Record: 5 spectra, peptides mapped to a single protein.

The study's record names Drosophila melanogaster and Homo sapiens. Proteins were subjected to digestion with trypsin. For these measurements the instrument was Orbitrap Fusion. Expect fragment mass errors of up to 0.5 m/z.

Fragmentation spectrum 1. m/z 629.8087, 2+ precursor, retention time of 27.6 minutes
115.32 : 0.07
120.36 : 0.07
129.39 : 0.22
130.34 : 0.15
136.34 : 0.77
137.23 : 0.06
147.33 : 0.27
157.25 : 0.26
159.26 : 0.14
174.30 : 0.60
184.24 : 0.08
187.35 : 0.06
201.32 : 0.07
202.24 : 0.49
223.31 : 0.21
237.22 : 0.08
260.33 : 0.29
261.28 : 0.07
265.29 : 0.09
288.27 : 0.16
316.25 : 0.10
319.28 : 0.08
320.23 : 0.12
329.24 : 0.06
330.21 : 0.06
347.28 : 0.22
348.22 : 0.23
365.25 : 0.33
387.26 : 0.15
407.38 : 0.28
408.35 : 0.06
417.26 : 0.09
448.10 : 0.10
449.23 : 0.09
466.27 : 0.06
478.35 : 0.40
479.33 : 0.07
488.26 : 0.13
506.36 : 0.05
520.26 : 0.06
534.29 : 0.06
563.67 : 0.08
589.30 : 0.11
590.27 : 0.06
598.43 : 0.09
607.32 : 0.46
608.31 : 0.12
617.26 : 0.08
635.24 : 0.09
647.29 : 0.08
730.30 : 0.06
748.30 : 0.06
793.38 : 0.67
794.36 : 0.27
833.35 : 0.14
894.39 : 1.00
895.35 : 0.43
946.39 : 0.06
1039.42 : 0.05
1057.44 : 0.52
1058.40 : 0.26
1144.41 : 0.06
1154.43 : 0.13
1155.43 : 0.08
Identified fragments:
imm. F: 120.36
imm. Y: 136.34
y1: 147.33
imm. W: 159.26
a2: 174.30
b2-H2O: 184.24
b2: 202.24
y2: 260.33
b3-H2O: 347.28
b3-NH3: 348.22
b3: 365.25
y3: 407.38
y3 iso1: 408.35
b4-H2O or y7^2: 448.10
b4: 466.27
y4: 478.35
y4 iso1: 479.33
y5: 607.32
y5 iso1: 608.31
b5-NH3: 635.24
y6: 793.38
y6 iso1: 794.36
y7: 894.39
y7 iso1: 895.35
y8: 1057.44
y8 iso1: 1058.40
Best hit: NSYTWEAFLK
Reliability: 99%

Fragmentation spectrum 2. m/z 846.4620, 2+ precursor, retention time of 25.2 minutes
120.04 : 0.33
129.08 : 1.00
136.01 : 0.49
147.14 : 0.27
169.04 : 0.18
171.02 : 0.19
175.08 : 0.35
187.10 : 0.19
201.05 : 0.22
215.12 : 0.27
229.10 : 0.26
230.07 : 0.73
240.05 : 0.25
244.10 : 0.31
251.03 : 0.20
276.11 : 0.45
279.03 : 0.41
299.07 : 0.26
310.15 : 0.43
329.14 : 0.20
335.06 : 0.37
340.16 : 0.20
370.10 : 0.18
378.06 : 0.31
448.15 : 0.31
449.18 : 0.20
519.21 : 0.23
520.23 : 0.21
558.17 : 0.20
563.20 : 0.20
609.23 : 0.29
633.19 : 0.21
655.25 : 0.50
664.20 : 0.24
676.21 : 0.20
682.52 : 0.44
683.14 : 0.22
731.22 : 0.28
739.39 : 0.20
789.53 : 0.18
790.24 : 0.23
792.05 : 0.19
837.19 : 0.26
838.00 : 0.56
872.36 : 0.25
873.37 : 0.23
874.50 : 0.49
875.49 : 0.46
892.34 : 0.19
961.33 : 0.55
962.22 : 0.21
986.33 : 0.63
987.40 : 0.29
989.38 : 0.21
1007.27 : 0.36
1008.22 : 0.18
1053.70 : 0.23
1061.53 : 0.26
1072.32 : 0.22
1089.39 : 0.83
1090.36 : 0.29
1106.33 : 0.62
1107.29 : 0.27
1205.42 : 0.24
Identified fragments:
imm. F: 120.04
y1: 175.08
a2: 187.10
b2: 215.12
b3-H2O: 310.15
y3: 448.15
y4: 563.20
y10^2: 609.23
y5: 676.21
b6: 731.22
y12^2: 739.39
y6: 789.53
p-H2O^2: 837.19
y8: 961.33
y8 iso1: 962.22
y9: 1089.39
y9 iso1: 1090.36
Best hit: LTIFKQDGLIDC(cam)IR
Reliability: 99%

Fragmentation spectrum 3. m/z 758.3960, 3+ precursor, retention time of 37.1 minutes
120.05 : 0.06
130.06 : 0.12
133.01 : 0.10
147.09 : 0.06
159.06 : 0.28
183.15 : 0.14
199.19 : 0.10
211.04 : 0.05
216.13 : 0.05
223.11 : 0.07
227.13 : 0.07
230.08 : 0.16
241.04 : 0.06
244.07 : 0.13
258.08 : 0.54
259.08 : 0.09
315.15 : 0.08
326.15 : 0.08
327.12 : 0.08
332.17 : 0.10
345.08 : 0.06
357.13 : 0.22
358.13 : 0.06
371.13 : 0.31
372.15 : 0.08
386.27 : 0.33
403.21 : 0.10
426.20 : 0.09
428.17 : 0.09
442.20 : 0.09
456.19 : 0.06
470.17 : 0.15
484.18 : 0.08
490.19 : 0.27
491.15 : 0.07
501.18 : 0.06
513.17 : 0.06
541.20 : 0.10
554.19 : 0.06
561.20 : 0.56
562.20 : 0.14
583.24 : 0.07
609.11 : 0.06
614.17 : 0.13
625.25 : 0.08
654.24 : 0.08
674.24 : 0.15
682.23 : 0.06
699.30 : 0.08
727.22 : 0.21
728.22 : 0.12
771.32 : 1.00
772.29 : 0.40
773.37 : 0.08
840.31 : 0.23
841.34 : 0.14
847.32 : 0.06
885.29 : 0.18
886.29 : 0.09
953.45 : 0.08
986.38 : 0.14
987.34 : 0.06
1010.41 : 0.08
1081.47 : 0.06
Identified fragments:
y1: 147.09
imm. W: 159.06
a2: 230.08
b2: 258.08
y3-NH3: 315.15
y3: 332.17
b3: 371.13
b3 iso1: 372.15
y8^2: 386.27
y4: 403.21
a4: 456.19
b4: 484.18
y5: 490.19
y5 iso1: 491.15
a5: 513.17
b5: 541.20
y6: 561.20
y6 iso1: 562.20
y7: 674.24
a6: 699.30
b6: 727.22
b6 iso1: 728.22
y8: 771.32
y8 iso1: 772.29
b7: 840.31
b7 iso1: 841.34
y9: 885.29
y9 iso1: 886.29
b8: 953.45
y10: 986.38
y10 iso1: 987.34
Best hit: WAIIGWLISSC(cam)TNPIASANAK
Reliability: 99%

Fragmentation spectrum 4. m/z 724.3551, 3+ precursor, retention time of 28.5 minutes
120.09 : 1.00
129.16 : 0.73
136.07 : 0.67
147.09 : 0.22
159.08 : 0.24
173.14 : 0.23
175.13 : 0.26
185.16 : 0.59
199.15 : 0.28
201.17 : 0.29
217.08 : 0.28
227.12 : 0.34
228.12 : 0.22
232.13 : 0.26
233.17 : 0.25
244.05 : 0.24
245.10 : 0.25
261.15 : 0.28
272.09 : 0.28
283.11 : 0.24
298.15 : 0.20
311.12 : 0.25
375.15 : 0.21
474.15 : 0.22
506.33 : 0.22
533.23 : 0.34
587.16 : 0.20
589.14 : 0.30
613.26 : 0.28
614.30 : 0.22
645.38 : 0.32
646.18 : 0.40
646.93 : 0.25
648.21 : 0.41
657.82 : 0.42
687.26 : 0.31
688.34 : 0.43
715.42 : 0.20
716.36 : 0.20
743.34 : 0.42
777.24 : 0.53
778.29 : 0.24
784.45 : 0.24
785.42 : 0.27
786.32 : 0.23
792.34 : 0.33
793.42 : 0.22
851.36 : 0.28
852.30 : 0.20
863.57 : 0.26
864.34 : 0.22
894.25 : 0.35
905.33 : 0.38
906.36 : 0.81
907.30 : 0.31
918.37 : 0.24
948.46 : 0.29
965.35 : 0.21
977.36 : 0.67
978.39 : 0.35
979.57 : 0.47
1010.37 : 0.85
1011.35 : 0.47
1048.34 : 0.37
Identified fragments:
imm. F: 120.09
b2^2: 129.16
y1: 175.13
y2: 232.13
y5: 533.23
y6: 648.21
y7: 777.24
y7 iso1: 778.29
b6: 792.34
b6 iso1: 793.42
y8: 906.36
y8 iso1: 907.30
y9: 977.36
y9 iso1: 978.39
b8: 1010.37
b8 iso1: 1011.35
y10: 1048.34
Best hit: KQFC(cam)DLFALAAEEDTTVGR
Reliability: 99%

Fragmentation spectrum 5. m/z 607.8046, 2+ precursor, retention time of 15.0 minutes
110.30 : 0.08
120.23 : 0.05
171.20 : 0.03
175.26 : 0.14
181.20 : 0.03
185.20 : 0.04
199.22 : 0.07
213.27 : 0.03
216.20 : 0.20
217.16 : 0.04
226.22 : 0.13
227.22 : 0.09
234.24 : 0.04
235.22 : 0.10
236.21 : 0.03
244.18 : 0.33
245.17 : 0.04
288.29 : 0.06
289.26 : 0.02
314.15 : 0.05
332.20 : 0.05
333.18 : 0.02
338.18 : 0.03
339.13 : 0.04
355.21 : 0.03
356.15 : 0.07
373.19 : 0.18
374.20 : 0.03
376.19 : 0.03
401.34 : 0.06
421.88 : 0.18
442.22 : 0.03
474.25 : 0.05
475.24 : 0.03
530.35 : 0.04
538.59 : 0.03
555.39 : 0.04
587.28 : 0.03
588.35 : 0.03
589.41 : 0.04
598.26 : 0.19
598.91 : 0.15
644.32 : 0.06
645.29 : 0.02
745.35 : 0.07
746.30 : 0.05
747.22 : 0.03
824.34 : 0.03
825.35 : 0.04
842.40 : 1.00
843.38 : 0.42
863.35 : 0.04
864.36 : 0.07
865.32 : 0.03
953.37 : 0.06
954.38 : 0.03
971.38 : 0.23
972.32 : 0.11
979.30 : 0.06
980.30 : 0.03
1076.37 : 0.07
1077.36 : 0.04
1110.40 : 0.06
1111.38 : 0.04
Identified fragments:
y1: 175.26
a2: 216.20
b2-H2O: 226.22
b2: 244.18
y2: 288.29
b3-H2O: 355.21
b3-NH3: 356.15
b3: 373.19
b3 iso1: 374.20
y3: 401.34
y7^2: 421.88
a4: 442.22
y4: 530.35
p-H2O^2: 598.91
y5: 644.32
y5 iso1: 645.29
y6: 745.35
y7-NH3: 825.35
y7: 842.40
y7 iso1: 843.38
y8: 971.38
y8 iso1: 972.32
Best hit: NEEPTNEIIR
Reliability: 99%

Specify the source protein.
Integrator complex subunit 3 (IntS3, Q7PLS8, Drosophila melanogaster).

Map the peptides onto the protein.
WAIIGWLISSCTNPIASANAK (349-369), NSYTWEAFLK (598-607), LTIFKQDGLIDCIR (800-813), NEEPTNEIIR (865-874), KQFCDLFALAAEEDTTVGR (985-1003).

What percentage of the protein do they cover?
The peptides include 74 of the 1068 residues of the protein (7%).